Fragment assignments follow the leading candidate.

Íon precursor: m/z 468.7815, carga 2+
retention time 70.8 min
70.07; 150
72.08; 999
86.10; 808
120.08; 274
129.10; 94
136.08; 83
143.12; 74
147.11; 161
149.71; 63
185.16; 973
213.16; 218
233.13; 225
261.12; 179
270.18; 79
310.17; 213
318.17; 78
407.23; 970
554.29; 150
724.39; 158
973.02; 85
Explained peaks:
147.11  y1
310.17  y2
407.23  y3
554.29  y4
724.39  y6
213.16  b2
270.18  b3
129.10  y1-H2O
185.16  a2
233.13  int(PY-CO)
261.12  int(PY)
70.07  imm. P
72.08  imm. V
86.10  imm. L/I
120.08  imm. F
136.08  imm. Y
What it could be:
1) VLGLFPYK: very strong
Error: +0.4 ppm; Share of listed intensity explained: 95%; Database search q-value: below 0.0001; Taxon: Streptococcus pneumoniae; Order taken from the database: V1-L2

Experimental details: The study's record names Streptococcus pneumoniae TIGR4 and Streptococcus pneumoniae D39. Conditions of this sample: strain: TIGR4; genotype: wild type; material: cell lysate; extract: size-exclusion fractions 4-5, >10 kDa, SDS-PAGE band. Protein cleavage by trypsin. MS/MS acquired on Q Exactive HF.